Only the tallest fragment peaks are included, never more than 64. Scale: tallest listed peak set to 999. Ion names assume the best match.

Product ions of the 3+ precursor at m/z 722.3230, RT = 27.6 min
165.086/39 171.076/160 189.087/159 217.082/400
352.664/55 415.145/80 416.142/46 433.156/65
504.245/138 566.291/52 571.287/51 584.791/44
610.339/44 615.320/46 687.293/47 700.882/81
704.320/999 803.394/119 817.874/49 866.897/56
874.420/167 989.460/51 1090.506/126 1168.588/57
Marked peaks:
mz,ion
189.09,a2
217.08,b2
352.66,y6++
415.15,b4-H2O
416.14,internal GNED
433.16,b4
571.29,internal PTRSE
687.29,y6-NH3
704.32,y6
803.39,y7
866.90,y16++
874.42,y8
989.46,y9
1090.51,y10
Candidate sequences:
  TDTDVGNEDKTDAVPTRSED | 90%
Precursor error: +3.1 ppm
Intensity explained: 77%
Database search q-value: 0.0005
Protein: CUB domain-containing protein (DPMN_118150, A0A9D4GML3)
Location: 297-316
Species: Dreissena polymorpha

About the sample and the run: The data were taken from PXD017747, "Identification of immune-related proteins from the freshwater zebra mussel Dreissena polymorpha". The sample derives from Dreissena polymorpha. Proteins were cut into peptides with trypsin. MS instrument: Q Exactive HF.